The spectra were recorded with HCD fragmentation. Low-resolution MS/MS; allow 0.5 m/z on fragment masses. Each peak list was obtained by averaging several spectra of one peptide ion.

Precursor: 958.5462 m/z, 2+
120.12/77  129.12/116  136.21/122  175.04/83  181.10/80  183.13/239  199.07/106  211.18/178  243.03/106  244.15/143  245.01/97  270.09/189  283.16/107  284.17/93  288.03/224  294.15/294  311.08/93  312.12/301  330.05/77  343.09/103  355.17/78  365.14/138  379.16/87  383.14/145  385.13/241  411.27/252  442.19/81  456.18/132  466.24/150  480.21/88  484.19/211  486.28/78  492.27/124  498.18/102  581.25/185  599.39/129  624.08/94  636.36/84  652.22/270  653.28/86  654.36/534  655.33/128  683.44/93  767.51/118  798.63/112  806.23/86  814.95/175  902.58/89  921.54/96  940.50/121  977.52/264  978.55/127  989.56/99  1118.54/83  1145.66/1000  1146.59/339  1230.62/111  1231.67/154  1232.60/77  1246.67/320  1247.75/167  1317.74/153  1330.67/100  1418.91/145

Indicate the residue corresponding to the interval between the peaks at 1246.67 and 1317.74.
The difference is 71.07, which corresponds to alanine (A), residue mass 71.04.

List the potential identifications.
(+42.01)-SSAPLTATPAPLLPANKPK
Chance of being right: 99%
Other possibilities: -

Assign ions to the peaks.
y1-H2O	129.12
b2-H2O	199.07
y2	244.15
b3-H2O	270.09
b3	288.03
y3-NH3	355.17
b4	385.13
b5-H2O	480.21
y4	486.28
b5	498.18
b6-H2O	581.25
b6	599.39
y12++	624.08
y6-H2O	636.36
b7-H2O	652.22
b7-H2O M+1	653.28
y6	654.36
y6 M+1	655.33
y7	767.51
y16++	814.95
y9	977.52
y9 M+1	978.55
y11	1145.66
y11 M+1	1146.59
y12	1246.67
y12 M+1	1247.75
y13	1317.74
y14	1418.91

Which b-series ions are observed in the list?
b3, b4, b5 and b6.

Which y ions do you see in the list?
y2, y4, y6, y7, y9, y11, y12, y13, y14 and y16.